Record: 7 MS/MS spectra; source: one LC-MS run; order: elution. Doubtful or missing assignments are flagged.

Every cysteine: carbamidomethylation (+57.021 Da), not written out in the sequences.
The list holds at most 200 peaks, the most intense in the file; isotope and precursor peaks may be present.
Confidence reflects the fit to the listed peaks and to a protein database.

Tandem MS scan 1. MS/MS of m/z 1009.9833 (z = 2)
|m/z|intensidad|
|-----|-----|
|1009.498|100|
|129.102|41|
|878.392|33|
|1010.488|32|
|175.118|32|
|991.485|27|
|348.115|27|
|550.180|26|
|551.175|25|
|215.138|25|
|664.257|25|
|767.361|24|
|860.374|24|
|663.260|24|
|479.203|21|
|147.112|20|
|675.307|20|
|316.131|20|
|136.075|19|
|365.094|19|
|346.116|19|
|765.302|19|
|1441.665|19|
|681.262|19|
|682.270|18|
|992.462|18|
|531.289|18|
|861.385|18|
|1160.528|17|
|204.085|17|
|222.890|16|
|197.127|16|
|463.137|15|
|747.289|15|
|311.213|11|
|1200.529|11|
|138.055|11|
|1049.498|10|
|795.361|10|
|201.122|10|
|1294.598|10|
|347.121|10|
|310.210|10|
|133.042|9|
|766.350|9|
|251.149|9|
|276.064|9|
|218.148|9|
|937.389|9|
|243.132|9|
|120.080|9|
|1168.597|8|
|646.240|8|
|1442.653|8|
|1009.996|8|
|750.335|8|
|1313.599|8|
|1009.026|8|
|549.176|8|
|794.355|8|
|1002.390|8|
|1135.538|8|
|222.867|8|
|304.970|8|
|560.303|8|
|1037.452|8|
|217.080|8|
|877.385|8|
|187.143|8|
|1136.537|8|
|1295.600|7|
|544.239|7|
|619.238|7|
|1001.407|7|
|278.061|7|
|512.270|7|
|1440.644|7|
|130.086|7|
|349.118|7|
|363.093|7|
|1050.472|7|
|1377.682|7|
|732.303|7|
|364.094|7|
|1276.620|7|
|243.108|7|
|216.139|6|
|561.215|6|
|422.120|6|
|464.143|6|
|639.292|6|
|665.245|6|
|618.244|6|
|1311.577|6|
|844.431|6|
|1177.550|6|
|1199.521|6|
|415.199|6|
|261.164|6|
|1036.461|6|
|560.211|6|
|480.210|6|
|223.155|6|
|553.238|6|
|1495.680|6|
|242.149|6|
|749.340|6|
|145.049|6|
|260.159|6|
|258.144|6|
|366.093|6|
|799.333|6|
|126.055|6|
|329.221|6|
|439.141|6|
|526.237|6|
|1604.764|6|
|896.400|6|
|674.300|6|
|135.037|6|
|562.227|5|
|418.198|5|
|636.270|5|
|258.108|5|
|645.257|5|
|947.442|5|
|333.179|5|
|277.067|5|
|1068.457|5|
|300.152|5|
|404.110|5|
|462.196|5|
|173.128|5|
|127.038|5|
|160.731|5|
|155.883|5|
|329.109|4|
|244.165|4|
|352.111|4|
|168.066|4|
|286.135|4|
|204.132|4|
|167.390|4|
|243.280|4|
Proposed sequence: SPMVEQAVQTSSVDNLN[+0.9840]AK
Confidence: 0.45
Runners-up: SPMVEQAVQTSSVDN[+0.9840]LNAK, 0.40; something else, 0.15
Measured neutral mass: 2017.952 Da
Fragment matches (best match):
129.102: y(1)-H2O+
147.112: y(1)+
316.131: b(3)+
1441.665: b(14)-H2O+
1160.528: y(11)-NH3+
1049.498: y(10)+
201.122: y(2)-NH3+
218.148: y(2)+
560.303: y(5)+
544.239: b(5)+
130.086: y(1)-NH3+
1276.620: y(12)+
1177.550: y(11)+
415.199: b(4)+
526.237: b(5)-H2O+
1604.764: y(15)+
333.179: y(3)+

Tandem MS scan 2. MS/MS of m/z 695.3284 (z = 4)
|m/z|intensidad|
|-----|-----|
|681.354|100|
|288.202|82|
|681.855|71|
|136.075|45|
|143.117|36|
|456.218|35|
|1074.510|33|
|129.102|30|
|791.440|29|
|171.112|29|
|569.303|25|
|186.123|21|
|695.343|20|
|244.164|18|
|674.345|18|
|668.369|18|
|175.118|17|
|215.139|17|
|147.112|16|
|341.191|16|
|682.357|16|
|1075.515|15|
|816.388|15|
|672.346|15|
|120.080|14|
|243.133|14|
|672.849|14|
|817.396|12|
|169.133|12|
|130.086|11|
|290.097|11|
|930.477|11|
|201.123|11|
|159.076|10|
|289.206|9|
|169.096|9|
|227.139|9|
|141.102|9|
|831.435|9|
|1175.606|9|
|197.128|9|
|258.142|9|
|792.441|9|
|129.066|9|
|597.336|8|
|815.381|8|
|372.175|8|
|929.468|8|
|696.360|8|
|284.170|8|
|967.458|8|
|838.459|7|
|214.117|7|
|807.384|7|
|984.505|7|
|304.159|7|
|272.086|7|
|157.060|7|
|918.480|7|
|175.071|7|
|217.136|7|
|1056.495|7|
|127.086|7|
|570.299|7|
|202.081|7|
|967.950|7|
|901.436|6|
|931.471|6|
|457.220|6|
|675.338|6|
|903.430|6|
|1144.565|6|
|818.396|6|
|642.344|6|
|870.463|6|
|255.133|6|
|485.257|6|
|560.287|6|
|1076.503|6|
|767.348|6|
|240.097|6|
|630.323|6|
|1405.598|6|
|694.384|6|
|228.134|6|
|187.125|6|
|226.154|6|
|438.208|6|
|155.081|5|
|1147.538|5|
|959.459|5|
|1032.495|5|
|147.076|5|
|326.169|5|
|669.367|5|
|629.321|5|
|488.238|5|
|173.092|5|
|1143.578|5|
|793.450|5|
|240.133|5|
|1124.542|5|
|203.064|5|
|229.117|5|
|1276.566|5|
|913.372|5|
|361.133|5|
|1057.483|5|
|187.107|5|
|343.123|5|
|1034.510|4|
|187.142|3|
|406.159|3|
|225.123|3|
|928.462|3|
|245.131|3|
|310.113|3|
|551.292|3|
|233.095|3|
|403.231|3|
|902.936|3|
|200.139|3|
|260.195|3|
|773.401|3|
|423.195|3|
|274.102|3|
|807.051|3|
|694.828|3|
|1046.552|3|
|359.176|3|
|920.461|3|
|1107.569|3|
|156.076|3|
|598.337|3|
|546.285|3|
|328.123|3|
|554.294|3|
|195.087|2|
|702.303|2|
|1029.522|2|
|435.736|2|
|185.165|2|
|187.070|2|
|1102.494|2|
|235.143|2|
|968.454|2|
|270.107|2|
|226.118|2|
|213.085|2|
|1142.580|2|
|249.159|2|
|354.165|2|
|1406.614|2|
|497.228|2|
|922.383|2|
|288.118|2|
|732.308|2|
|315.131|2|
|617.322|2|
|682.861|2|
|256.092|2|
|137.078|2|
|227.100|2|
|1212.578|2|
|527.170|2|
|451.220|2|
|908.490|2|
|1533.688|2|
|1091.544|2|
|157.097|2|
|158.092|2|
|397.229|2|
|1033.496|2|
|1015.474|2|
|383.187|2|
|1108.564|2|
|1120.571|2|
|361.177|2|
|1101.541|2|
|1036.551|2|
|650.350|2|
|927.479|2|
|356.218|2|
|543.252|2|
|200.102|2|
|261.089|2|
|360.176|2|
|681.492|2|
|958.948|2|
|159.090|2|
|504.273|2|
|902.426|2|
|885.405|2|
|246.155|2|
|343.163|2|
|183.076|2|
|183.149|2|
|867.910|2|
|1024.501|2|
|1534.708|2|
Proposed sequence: VASSDASNIEASIKEEDNSYVIN[+0.9840]GHK
Confidence: 0.99
Modified residues: deamidation on N23; Share of listed intensity explained: 30%; Measured neutral mass: 2777.284 Da; Stretches of unproven order: V1-A2, S4-A6, S7-N8, A11-I13
Fragment matches:
136.075: Imm-Y
143.117: a(2)+
456.218: y(4)+
129.102: y(1)-H2O+
171.112: b(2)+
569.303: y(5)+
668.369: y(6)+
147.112: y(1)+
341.191: y(3)+
816.388: b(16)++
130.086: y(1)-NH3+
290.097: internal SSD
831.435: y(7)+
258.142: b(3)+
815.381: y(14)-NH3++
284.170: y(2)+
967.458: y(17)++
807.384: b(16)-H2O++
272.086: internal SSD-H2O
918.480: y(8)+
901.436: y(8)-NH3+
457.220: y(4)+ 13C
903.430: y(16)++ 13C
767.348: y(13)++
1405.598: y(12)+
438.208: y(4)-H2O+
1147.538: y(10)+
1032.495: y(9)+
326.169: y(6)-NH3++
669.367: y(6)+ 13C
240.133: b(3)-H2O+
1124.542: y(20)++
1276.566: y(11)+
361.133: internal ASSD
310.113: internal N[+0.9840]GH
902.936: y(16)++
423.195: internal IN[+0.9840]GH
274.102: internal SDA
270.107: internal EAS-H2O
288.118: internal EAS
732.308: b(8)+
256.092: internal SDA-H2O
137.078: Imm-Y 13C
451.220: y(8)-NH3++
1533.688: y(13)+
1033.496: y(9)+ 13C
1015.474: y(9)-NH3+
383.187: y(10)+++
958.948: y(17)-NH3++

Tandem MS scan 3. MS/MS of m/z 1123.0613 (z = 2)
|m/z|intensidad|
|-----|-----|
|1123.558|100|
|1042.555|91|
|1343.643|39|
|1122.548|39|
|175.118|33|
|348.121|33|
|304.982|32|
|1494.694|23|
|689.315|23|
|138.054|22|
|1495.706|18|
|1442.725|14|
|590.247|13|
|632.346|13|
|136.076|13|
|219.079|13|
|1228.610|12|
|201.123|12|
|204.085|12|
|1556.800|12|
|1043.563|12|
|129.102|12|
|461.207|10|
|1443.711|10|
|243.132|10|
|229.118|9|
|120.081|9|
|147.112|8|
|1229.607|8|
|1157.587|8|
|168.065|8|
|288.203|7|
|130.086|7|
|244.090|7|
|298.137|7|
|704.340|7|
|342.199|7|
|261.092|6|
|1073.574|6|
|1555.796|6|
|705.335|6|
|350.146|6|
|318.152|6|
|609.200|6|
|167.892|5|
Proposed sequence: SMEIEVLVDADPVVDNSQKR as its M+1 isotope
Confidence: 0.99
Modified residues: none; Share of listed intensity explained: 51%; Measured neutral mass: 2244.108 Da (M+1 peak); Stretches of unproven order: S1-M2, P12-D15, N16-K19
Fragment matches:
1042.555: y(9)+
1343.643: y(12)+
175.118: y(1)+
348.121: b(3)+
689.315: b(6)+
1442.725: y(13)+
590.247: b(5)+
632.346: y(5)+
219.079: b(2)+
1228.610: y(11)+
201.123: internal EV-CO
1556.800: y(14)+ 13C
1043.563: y(9)+ 13C
461.207: b(4)+
243.132: internal EI
229.118: internal EV
1229.607: y(11)+ 13C
1157.587: y(10)+
342.199: internal IEV
261.092: internal ME
1555.796: y(14)+

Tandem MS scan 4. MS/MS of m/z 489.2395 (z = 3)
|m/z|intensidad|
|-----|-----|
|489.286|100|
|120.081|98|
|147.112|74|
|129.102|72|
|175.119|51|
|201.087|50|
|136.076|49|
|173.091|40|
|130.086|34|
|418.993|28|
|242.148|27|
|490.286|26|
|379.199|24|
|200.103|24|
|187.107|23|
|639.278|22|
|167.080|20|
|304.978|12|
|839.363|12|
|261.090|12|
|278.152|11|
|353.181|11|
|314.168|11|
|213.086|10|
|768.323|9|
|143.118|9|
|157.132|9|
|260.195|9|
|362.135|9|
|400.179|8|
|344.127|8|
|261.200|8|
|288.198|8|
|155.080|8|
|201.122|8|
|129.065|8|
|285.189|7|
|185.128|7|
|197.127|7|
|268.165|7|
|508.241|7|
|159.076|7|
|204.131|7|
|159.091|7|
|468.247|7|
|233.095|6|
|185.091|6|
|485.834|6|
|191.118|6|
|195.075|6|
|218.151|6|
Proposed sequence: AELAGALAEMETMK as its M+1 isotope
Confidence: 0.99
Modified residues: none; Share of listed intensity explained: 42%; Measured neutral mass: 1464.697 Da (M+1 peak); Stretches of unproven order: A1-E2, A4-L7
Fragment matches:
147.112: y(1)+
129.102: y(1)-H2O+
201.087: b(2)+
173.091: a(2)+
130.086: y(1)-NH3+
242.148: internal LAG
379.199: y(3)+
200.103: internal AGA
639.278: y(5)+
839.363: y(7)+
278.152: y(2)+
314.168: b(3)+
768.323: y(6)+
362.135: internal MET
344.127: internal MET-H2O
508.241: y(4)+

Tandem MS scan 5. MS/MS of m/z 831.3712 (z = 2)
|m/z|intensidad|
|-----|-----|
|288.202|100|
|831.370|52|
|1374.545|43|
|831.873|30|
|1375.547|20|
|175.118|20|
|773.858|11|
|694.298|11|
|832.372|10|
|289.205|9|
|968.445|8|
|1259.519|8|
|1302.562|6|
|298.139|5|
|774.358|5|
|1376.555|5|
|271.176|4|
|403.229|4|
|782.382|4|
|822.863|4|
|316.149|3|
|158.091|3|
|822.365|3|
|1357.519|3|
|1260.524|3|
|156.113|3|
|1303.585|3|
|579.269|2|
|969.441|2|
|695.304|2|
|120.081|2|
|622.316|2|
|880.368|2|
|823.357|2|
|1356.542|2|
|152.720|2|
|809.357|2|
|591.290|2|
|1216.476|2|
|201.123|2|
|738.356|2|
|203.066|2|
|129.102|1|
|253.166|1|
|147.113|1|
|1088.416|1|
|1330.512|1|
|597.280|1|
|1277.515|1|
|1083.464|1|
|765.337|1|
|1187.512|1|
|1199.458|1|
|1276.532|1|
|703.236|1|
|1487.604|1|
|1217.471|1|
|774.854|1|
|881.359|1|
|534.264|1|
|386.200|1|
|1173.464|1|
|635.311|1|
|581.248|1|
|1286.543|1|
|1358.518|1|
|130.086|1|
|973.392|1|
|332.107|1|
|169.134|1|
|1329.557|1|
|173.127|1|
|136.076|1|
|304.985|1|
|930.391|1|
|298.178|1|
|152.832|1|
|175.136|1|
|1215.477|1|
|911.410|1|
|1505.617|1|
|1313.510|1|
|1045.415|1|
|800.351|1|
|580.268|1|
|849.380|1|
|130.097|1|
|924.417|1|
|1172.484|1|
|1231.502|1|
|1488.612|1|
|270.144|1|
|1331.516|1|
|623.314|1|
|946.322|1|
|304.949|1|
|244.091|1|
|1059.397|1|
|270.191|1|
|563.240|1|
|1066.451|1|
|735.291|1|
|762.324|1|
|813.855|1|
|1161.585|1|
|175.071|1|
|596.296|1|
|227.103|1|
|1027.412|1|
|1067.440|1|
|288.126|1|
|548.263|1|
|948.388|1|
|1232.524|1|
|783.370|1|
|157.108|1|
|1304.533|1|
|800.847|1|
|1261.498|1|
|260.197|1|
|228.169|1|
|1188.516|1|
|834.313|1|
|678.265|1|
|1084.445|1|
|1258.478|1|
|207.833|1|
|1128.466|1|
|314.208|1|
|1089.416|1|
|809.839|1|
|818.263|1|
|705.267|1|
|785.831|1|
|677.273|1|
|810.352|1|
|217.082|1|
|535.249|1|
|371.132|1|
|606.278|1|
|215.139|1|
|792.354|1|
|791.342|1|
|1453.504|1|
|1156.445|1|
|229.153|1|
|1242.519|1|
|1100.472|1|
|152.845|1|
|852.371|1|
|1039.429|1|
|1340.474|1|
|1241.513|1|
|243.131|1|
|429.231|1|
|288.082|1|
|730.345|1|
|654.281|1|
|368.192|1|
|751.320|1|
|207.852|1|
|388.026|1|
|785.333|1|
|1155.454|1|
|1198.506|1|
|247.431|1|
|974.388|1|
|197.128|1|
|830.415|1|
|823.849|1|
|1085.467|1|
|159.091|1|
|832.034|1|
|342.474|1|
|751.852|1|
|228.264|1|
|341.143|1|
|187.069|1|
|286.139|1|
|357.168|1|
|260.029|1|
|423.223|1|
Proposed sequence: none found
Measured neutral mass: 1660.728 Da

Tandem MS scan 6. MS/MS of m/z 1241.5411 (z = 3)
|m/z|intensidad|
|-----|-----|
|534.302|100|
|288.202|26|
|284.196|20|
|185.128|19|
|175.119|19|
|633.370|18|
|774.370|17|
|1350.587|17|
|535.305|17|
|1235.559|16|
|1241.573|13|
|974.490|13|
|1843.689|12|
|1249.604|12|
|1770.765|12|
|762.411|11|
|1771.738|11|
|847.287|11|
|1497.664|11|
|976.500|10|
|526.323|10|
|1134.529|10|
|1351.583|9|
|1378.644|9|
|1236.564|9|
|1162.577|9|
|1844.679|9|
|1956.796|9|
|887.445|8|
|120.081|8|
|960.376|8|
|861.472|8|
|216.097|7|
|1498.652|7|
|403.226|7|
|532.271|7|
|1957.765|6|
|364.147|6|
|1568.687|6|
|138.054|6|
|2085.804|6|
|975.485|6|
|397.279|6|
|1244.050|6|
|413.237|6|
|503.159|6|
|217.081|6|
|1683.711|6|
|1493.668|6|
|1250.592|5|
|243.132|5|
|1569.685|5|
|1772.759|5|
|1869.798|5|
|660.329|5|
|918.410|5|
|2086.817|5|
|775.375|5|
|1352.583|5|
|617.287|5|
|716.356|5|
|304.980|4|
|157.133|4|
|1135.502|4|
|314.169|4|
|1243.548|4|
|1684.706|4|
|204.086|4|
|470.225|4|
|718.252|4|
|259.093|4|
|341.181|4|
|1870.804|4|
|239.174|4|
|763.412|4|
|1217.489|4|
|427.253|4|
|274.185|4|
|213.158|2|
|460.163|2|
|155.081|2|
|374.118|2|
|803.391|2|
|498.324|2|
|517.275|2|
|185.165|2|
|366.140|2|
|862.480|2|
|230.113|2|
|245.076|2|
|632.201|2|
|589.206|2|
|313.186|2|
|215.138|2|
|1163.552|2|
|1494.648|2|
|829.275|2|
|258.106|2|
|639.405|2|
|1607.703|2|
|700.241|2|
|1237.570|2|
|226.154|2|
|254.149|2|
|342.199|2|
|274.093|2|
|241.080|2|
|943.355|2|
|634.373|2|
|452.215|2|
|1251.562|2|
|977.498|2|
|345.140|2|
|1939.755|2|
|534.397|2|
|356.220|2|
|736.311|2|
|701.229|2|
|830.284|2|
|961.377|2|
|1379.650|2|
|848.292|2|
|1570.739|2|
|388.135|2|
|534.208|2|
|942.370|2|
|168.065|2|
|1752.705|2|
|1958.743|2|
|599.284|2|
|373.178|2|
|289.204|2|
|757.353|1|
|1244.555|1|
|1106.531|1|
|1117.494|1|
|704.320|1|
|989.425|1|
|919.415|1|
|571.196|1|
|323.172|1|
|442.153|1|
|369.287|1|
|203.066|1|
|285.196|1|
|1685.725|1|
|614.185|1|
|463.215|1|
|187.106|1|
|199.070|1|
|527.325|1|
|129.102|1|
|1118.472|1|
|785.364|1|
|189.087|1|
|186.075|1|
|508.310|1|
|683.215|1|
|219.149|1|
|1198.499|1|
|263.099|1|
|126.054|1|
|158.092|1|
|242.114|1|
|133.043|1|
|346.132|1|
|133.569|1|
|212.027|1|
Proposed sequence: SQEDEEEISTSPGVSEFVSDAFDTCSLNQEDLR as its M+2 isotope
Confidence: 0.90
Modified residues: only the fixed ones; Share of listed intensity explained: 41%; Measured neutral mass: 3721.601 Da (M+2 peak); Stretches of unproven order: S1-Q2, S9-S11, P12-F17
Fragment matches:
288.202: y(2)+
175.119: y(1)+
774.370: y(6)+
1350.587: y(11)+
1235.559: y(10)+
974.490: y(8)+
1770.765: y(15)+
847.287: b(7)+
1497.664: y(12)+
1134.529: y(9)+
1351.583: y(11)+ 13C
1236.564: y(10)+ 13C
887.445: y(7)+
120.081: Imm-F
960.376: b(8)+
216.097: b(2)+
403.226: y(3)+
532.271: y(4)+
364.147: internal SEF
1568.687: y(13)+
975.485: y(8)+ 13C
1244.050: y(22)++ 13C
503.159: internal EDEE
1683.711: y(14)+
1493.668: y(27)-NH3++
1569.685: y(13)+ 13C
1869.798: y(16)+
660.329: y(5)+
775.375: y(6)+ 13C
1352.583: y(11)+ 13C2
617.287: internal PGVSEF
1243.548: y(22)++
1684.706: y(14)+ 13C
470.225: internal PGVSE
718.252: b(6)+
341.181: internal SPGV
1870.804: y(16)+ 13C
1217.489: b(11)-H2O+
460.163: b(4)+
374.118: internal EDE
589.206: b(5)+
829.275: b(7)-H2O+
700.241: b(6)-H2O+
1237.570: y(10)+ 13C2
254.149: internal PGV
943.355: b(8)-NH3+
345.140: b(3)+
701.229: b(6)-NH3+
830.284: b(7)-H2O+ 13C
961.377: b(8)+ 13C
848.292: b(7)+ 13C
388.135: internal EEE
942.370: b(8)-H2O+
1752.705: y(15)-H2O+
289.204: y(2)+ 13C
757.353: y(6)-NH3+
1244.555: y(22)++ 13C2
1117.494: y(9)-NH3+
571.196: b(5)-H2O+
442.153: b(4)-H2O+
463.215: internal VSEF
199.070: b(2)-NH3+
158.092: y(1)-NH3+
242.114: internal SPG
133.043: Imm-C(cam)

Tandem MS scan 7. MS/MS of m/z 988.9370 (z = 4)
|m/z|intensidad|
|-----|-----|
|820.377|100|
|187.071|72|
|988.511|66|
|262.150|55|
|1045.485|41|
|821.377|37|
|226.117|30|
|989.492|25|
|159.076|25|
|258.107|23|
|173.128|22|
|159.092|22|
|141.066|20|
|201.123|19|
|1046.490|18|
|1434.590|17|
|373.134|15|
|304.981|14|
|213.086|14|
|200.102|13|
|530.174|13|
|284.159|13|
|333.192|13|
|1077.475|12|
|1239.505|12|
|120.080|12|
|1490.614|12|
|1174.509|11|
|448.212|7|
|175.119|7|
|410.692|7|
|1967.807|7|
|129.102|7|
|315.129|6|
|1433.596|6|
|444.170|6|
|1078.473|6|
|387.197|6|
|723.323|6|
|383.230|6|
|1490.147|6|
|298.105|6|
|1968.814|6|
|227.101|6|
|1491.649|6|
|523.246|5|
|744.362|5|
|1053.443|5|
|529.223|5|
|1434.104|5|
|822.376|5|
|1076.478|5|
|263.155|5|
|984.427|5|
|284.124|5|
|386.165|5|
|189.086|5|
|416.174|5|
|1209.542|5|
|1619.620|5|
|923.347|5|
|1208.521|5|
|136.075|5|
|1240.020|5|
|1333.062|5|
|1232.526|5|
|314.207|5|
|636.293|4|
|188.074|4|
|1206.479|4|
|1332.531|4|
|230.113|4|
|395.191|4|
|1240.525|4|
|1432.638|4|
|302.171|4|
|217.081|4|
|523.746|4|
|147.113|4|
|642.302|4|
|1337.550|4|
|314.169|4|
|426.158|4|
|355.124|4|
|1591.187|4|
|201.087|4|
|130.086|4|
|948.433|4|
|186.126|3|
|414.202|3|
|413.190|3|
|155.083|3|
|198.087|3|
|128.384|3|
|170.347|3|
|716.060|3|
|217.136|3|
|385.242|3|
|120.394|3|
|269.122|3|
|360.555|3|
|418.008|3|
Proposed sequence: GEADAQSITVLAMWMIEHPGHEDEEEPQPSSTADSR as its M+2 isotope
Confidence: 0.90
Modified residues: none; Share of listed intensity explained: 60%; Measured neutral mass: 3951.719 Da (M+2 peak); Stretches of unproven order: G1-E2, Q6-V10, A12-H18, P19-E26, S31-T32, A33-D34
Fragment matches:
820.377: y(8)+
187.071: b(2)+
262.150: y(2)+
1045.485: y(10)+
821.377: y(8)+ 13C
226.117: internal PQ
159.076: a(2)+
258.107: b(3)+
173.128: internal SI-CO
159.092: Imm-W
201.123: internal SI
1046.490: y(10)+ 13C
373.134: b(4)+
200.102: internal AQ
284.159: internal SIT-H2O
448.212: y(4)+
175.119: y(1)+
410.692: y(8)++
1967.807: y(18)+
315.129: internal DAQ
1433.596: y(25)++
444.170: b(5)+
723.323: y(7)+
1490.147: y(26)++
1968.814: y(18)+ 13C
227.101: internal EP
523.246: y(10)++
1434.104: y(25)++ 13C
822.376: y(8)+ 13C2
263.155: y(2)+ 13C
386.165: internal ADAQ
189.086: internal ST
416.174: a(5)+
314.207: internal ITV
636.293: y(6)+
188.074: b(2)+ 13C
230.113: a(3)+
302.171: internal SIT
523.746: y(10)++ 13C
426.158: b(5)-H2O+
355.124: b(4)-H2O+
201.087: internal EA
948.433: y(9)+
385.242: internal TVLA

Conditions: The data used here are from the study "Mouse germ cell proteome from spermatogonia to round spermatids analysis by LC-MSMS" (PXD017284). The origin of the sample is Mus musculus. Protease: trypsin. Setup: Q Exactive HF, HCD.